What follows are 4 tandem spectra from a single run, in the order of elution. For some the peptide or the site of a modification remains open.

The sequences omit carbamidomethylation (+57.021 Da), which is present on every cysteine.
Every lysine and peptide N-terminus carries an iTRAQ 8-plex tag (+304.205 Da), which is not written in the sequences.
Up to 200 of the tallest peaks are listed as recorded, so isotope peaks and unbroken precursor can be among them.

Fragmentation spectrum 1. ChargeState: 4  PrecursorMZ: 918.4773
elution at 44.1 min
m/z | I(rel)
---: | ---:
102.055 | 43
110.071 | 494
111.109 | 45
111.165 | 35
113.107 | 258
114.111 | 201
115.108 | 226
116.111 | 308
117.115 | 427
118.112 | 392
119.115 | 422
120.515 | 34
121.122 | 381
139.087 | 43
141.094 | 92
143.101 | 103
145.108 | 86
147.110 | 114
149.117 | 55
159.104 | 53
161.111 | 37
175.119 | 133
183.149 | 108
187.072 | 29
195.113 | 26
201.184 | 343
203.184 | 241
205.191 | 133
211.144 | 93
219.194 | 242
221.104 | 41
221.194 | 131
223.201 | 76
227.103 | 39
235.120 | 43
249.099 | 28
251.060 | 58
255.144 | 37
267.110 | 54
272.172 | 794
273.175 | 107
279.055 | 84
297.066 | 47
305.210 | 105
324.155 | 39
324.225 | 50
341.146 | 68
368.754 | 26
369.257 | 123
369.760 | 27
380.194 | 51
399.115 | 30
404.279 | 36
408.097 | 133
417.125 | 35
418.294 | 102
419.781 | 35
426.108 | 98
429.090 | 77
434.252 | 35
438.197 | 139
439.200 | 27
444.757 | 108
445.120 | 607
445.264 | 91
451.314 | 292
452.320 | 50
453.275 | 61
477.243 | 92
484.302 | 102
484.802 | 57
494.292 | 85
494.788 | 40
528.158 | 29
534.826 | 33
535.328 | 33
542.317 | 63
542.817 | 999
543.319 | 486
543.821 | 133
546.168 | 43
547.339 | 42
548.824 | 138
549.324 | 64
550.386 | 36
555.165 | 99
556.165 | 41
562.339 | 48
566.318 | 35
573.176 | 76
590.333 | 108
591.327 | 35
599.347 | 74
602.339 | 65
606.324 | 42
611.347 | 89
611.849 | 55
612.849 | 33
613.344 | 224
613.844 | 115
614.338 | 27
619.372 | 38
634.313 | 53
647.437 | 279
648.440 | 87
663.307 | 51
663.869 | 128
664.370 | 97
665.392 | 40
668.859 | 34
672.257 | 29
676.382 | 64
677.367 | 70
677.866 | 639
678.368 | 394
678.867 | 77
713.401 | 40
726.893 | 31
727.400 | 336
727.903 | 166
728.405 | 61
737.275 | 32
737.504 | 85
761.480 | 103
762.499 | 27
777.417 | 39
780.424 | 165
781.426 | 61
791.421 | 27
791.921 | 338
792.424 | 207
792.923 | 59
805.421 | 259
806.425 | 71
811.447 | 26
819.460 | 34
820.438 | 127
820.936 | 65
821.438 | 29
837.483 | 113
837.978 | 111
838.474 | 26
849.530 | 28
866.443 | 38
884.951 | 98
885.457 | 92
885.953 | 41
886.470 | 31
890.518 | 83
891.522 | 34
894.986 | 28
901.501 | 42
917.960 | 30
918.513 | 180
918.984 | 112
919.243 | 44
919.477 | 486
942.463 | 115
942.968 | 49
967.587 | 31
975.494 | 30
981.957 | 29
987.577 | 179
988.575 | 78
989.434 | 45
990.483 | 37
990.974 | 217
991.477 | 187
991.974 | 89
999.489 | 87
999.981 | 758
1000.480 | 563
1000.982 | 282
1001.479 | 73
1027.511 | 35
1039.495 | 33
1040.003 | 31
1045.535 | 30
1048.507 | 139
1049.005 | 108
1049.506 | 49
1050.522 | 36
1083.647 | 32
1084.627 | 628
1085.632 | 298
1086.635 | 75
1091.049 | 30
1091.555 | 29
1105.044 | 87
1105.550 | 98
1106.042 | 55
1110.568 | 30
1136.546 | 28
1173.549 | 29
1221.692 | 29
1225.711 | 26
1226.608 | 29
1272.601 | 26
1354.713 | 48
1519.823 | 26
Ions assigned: no ion series assigned
Call: not identified

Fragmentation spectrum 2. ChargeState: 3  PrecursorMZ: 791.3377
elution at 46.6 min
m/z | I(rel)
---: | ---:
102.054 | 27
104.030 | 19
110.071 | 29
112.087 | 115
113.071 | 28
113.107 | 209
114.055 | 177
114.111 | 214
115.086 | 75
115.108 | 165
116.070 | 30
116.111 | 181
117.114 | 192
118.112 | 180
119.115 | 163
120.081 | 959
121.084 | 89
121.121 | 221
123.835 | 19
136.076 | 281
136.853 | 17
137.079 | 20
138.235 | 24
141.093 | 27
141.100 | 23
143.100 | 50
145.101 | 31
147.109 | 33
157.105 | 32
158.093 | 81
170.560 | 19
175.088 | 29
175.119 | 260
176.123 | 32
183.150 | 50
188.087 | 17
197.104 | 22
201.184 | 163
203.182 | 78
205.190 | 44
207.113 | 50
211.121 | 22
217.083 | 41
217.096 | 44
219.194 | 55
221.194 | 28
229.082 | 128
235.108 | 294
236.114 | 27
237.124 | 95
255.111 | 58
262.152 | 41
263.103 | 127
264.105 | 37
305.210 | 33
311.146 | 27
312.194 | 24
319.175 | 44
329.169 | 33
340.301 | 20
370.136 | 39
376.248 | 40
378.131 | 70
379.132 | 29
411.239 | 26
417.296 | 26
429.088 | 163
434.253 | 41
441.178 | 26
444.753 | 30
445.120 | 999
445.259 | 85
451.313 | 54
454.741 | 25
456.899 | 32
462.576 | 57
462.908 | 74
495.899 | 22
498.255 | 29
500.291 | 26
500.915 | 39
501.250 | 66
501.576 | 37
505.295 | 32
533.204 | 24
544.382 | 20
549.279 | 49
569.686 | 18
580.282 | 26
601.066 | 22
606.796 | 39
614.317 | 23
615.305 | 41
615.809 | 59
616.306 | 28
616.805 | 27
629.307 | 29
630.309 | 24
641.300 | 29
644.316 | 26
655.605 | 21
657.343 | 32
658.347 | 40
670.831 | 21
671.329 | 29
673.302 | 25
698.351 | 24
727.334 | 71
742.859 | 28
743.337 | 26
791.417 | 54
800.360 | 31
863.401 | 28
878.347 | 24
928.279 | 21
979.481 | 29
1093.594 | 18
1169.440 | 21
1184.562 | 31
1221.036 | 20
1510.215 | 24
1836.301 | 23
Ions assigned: no ion series assigned
Call: no peptide assigned

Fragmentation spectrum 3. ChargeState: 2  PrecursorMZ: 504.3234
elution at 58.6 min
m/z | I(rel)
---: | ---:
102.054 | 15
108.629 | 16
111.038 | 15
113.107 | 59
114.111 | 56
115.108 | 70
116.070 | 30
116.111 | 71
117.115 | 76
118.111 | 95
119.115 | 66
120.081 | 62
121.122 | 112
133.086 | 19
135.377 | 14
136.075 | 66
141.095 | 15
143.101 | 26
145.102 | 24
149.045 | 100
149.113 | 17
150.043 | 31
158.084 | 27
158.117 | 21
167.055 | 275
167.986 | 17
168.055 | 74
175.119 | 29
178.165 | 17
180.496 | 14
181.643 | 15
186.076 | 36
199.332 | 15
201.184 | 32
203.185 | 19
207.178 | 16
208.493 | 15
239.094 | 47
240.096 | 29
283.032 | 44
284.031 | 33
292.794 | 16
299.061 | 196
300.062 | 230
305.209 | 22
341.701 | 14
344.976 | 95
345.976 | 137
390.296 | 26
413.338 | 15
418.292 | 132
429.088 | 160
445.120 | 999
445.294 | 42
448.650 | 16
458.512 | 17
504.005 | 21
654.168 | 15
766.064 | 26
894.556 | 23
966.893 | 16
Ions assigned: no ion series assigned
Call: unidentified

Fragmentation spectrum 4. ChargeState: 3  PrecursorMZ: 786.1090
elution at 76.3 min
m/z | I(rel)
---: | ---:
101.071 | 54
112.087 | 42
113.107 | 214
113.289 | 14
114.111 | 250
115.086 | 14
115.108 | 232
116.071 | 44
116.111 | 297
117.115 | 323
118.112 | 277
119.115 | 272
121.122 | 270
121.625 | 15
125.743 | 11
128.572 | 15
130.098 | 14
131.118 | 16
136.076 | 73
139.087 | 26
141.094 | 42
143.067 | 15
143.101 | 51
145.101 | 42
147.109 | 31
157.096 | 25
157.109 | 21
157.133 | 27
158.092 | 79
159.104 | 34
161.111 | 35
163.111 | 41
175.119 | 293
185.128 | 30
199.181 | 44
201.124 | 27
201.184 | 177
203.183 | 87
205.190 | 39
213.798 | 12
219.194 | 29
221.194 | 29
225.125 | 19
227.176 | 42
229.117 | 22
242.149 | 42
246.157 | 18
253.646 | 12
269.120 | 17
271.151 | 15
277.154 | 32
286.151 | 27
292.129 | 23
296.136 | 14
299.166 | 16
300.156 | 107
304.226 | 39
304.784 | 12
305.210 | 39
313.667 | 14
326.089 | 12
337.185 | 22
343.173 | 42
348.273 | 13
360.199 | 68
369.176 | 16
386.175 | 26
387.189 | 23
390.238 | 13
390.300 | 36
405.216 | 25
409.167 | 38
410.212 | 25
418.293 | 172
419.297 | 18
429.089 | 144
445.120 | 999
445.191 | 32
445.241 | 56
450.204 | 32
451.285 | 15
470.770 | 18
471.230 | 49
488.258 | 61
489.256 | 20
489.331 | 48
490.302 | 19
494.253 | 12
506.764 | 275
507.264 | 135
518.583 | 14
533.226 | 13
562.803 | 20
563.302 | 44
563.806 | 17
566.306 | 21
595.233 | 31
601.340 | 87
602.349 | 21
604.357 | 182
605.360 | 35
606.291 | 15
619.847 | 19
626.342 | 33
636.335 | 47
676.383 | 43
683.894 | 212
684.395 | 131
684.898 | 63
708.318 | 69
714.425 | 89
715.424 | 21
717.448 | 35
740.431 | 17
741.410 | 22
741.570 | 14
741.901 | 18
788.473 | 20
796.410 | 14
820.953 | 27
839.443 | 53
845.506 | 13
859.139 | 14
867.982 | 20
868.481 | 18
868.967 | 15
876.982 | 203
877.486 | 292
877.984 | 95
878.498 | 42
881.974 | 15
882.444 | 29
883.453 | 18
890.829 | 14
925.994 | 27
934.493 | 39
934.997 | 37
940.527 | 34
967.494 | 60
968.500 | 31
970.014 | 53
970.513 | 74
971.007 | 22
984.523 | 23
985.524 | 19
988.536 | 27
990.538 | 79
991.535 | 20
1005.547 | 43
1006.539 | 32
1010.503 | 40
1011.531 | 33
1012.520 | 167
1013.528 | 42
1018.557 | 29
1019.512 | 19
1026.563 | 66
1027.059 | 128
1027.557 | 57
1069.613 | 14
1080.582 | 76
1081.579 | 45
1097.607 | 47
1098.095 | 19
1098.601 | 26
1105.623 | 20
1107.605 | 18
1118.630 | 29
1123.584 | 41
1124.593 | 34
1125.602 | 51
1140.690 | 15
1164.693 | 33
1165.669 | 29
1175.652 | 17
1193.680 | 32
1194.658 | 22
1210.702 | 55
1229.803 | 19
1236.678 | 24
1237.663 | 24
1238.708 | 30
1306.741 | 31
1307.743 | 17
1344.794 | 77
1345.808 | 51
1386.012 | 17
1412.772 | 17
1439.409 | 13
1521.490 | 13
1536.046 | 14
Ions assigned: no ion series assigned
Call: unknown

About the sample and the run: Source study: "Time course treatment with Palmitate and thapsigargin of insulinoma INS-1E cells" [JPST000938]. The sample was taken from Rattus rattus. Sample conditions: material: INS-1E insulinoma cells; strain: INS-1E. Enzymatic digestion was performed using trypsin. For these measurements the instrument was LTQ Orbitrap Velos and fragmentation was done by HCD.